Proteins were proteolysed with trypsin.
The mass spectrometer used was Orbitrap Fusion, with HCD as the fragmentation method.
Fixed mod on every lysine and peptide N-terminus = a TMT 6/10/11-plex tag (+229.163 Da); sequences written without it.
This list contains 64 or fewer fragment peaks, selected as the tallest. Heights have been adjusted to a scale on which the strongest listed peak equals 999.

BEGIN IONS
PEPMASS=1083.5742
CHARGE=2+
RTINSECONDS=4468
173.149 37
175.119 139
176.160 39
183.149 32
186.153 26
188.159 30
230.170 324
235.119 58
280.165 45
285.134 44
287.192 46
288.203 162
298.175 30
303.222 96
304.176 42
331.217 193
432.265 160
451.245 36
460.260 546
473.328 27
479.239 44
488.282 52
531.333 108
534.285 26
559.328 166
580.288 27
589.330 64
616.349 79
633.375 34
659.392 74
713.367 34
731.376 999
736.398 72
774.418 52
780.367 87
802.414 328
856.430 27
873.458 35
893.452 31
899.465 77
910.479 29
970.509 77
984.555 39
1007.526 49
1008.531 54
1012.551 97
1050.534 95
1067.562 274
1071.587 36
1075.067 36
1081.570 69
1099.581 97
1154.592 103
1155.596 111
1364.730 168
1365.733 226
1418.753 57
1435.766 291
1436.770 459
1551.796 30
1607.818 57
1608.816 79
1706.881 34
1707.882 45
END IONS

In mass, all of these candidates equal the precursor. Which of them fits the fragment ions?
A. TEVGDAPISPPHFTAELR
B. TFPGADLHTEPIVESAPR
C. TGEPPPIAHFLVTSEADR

Which one? A, TEVGDAPISPPHFTAELR.

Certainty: confident, 99%
Explained peaks:
175.119  y1
230.170  intact tag
235.119  internal PH
280.165  internal PIS-H2O
285.134  internal HF
288.203  y2
298.175  internal PIS
303.222  a1
331.217  b1
432.265  a2
460.260  b2
479.239  internal PPHF
488.282  y4
531.333  a3
534.285  y9++
559.328  b3
580.288  internal PPHFT
589.330  y5
616.349  b4
713.367  b5-H2O
731.376  b5
736.398  y6
774.418  a6
802.414  b6
856.430  y7-NH3
873.458  y7
899.465  b7
970.509  y8
984.555  a8
1012.551  b8
1050.534  y9-NH3
1067.562  y9
1071.587  a9
1075.067  precursor-NH3++
1081.570  b9-H2O
1099.581  b9
1154.592  y10
1155.596  y10 iso1
1364.730  y12
1365.733  y12 iso1
1418.753  y13-NH3
1435.766  y13
1436.770  y13 iso1
1607.818  y15
1608.816  y15 iso1
1706.881  y16
1707.882  y16 iso1